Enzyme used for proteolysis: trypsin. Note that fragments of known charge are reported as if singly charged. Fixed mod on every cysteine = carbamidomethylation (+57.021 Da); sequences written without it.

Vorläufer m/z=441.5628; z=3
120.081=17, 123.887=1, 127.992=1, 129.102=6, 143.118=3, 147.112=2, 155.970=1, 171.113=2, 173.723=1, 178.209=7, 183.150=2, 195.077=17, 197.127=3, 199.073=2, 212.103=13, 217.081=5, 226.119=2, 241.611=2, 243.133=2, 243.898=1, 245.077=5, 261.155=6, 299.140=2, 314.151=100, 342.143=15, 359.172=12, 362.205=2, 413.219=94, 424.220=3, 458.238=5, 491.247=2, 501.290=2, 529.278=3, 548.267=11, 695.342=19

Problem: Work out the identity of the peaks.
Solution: y(1) +K (147.11) | y(2) +N (261.16) | y(3) +T (362.21) | y(4) +E (491.25) | y(5) +G (548.27) | y(6) +F (695.34) | b(2) +VA (171.11) | b(5) +PNF (529.28) | y(1)-H2O (129.10) | a(2) (143.12) | F immonium (120.08)

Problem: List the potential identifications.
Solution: VAPNFVFGETNK
Estimated probability: 99%